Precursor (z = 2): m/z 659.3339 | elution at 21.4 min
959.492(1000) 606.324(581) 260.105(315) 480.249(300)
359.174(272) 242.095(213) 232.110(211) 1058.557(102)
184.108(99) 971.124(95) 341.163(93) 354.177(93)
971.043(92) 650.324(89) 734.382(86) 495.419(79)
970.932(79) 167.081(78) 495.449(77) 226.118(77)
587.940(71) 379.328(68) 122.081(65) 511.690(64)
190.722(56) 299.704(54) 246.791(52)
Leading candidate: QMVPQQPFQSK (0.90)
Modifications: none | Formula: C58H92N16O17S | Theoretical neutral mass: 1316.6547 Da | Backbone bonds with an ion: 4 of 10 | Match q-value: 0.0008 | Observed mass: 1316.653 Da
Peak labels:
m/z 959.492: y8
m/z 606.324: y5
m/z 260.105: b2
m/z 480.249: y8^2+
m/z 359.174: b3
m/z 242.095: b2-H2O
m/z 232.110: a2
m/z 1058.557: y9
m/z 341.163: b3-H2O
m/z 354.177: internal-PQQ
m/z 650.324: precursor-H2O^2+
m/z 734.382: y6
m/z 226.118: internal-PQ

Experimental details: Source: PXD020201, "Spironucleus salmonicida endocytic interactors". Material from Spironucleus salmonicida was analysed. Native anti-HA co-immunoprecipitation from wild-type and HA-CHC transgenic S. salmonicida trophozoites without cross-linking; SDS-PAGE, Instant blue staining, in-gel trypsin digestion; label-free LC-MS/MS on Orbitrap Fusion Lumos; Scaffold spectral-count filtering. Recorded for this sample: extract: native anti-HA co-immunoprecipitation eluate. Peptides were produced with trypsin as the protease. The experiment used Orbitrap Fusion Lumos as its mass spectrometer.